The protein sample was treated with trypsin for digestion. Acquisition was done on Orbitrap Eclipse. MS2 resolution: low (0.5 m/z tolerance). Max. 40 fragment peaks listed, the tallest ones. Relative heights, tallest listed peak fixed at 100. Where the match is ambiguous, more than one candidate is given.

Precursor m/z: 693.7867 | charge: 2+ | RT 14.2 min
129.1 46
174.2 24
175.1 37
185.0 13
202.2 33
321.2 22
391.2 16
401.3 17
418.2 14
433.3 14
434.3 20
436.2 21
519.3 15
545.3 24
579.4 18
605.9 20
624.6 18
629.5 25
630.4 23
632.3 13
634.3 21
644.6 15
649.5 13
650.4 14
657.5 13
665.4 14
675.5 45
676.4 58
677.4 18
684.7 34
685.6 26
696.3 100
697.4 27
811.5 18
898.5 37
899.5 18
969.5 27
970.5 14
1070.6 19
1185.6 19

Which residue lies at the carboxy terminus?
The residue is lysine (K).

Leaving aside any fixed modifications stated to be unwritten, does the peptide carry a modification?
Nope.

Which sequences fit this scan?
NSDTASDPYDSSK
Certainty: 99%

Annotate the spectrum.
321.2: y3 | 436.2: y4 | 696.3: y6 | 811.5: y7 | 898.5: y8 | 969.5: y9 | 1070.6: y10 | 1185.6: y11 | 202.2: b2 | 418.2: b4 | 129.1: y1-H2O | 185.0: b2-NH3 | 401.3: b4-NH3 | 174.2: a2 | 684.7: prec-H2O++ | 697.4: y6 isotope | 899.5: y8 isotope | 970.5: y9 isotope